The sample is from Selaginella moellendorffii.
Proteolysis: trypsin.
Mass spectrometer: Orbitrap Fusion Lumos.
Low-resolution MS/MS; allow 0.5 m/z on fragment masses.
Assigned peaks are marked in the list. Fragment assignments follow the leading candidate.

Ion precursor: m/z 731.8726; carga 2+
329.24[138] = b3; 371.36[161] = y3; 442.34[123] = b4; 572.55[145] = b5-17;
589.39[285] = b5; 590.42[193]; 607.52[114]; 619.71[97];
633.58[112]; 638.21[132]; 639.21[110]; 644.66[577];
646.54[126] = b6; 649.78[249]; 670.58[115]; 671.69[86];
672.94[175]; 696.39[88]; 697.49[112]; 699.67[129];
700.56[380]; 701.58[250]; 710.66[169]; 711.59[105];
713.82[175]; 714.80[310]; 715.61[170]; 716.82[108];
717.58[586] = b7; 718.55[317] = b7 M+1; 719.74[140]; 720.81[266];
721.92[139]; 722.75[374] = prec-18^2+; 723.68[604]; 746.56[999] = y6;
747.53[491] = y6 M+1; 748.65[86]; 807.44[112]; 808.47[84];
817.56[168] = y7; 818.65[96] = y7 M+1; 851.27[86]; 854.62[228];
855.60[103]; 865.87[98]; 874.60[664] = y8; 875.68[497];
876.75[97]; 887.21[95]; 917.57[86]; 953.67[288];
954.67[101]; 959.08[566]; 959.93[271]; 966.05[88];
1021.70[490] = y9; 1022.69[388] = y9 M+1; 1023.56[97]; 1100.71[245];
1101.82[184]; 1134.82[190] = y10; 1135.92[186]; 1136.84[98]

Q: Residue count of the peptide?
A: Length: 13 residues.

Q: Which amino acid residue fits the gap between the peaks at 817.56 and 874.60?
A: The match is glycine (G): gap 57.04, residue mass 57.02.

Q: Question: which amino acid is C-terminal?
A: Arginine (R)

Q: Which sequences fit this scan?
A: DNVLFGAPYDPVR
ID confidence: firm, 99%
Could also be: n/a

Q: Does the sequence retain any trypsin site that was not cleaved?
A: Zero.

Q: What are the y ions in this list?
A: y3, y6, y7, y8, y9 and y10.

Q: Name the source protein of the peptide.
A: ABC-type xenobiotic transporter (SELMODRAFT_128670, D8SZP6), residues 695 to 707; number of other genes with the same peptide: 1.

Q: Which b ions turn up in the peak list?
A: b3, b4, b5, b6 and b7.